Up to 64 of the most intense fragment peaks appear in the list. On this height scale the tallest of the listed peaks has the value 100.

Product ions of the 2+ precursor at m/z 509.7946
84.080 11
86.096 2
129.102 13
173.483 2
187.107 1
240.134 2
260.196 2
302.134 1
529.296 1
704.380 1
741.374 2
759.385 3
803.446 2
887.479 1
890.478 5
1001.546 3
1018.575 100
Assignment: KSVDVTEKL
Est. probability: 0.90
Modified residues: none; Formula: C44H79N11O16; Calculated monoisotopic mass: 1017.5706 Da; Protein: ATP-dependent RNA helicase DHX29 (DHX29, Q7Z478); Organism: Homo sapiens; Precursor neutral mass: 1017.575 Da; Order not shown by the fragments: D4-V5, T6-E7
What each peak is:
1018.575 precursor
84.080 imm(K-NH3)
890.478 y8
759.385 b7
803.446 y7
260.196 y2
741.374 b7-H2O
86.096 imm(L/I)
529.296 b5
887.479 b8
704.380 y6

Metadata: This sample is of Homo sapiens origin. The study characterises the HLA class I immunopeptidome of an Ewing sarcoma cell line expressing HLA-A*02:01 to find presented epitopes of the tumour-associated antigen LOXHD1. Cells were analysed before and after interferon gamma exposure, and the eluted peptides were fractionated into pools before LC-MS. Recorded for this sample: run type: fraction series; strain: SK-N-MC expressing HLA-A*02:01; material: cells; health: Ewing sarcoma; treatment: untreated; extract: HLA class I peptides (bb7.2 immunoprecipitation); fraction: 4. No protease step here; the peptides were measured undigested. These spectra were measured on Orbitrap Fusion.